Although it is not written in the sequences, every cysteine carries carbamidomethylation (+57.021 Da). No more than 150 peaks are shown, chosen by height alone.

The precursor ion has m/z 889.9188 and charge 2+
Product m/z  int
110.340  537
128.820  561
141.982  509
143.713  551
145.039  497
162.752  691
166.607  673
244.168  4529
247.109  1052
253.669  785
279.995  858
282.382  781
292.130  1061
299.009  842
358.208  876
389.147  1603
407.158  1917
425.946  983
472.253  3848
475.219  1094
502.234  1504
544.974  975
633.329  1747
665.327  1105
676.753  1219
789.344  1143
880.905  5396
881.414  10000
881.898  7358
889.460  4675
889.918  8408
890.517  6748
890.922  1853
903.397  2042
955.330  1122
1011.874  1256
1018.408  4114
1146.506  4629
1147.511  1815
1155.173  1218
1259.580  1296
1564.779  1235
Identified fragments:
- y2, 244.168
- b2, 292.130
- y3, 358.208
- b3-H2O, 389.147
- b3, 407.158
- y4, 472.253
- b4-H2O, 502.234
- b5, 633.329
- y7, 789.344
- parent-H2O++, 880.905
- parent-NH3++, 881.414
- parent++, 889.918
- y8, 903.397
- y9, 1018.408
- y10, 1146.506
- y10 isotope, 1147.511
- y11, 1259.580
Best match: QYDIIKDNDSN(deam)NNPK [95%]
Mods: deamidation on N11
Chemical formula: C74H115N21O30
Precursor mass error: +6.3 ppm
Matched intensity: 59%
Bond coverage: 10 of 14
Protein match: Fibronectin type III domain-containing protein 4 (FNDC4, Q9H6D8)
Species: Homo sapiens
Order taken from the database: Q1-Y2, D9-N11, P14-K15

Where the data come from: Organism of origin: Homo sapiens. Proteolysis was carried out with trypsin. The method of fragmentation was HCD.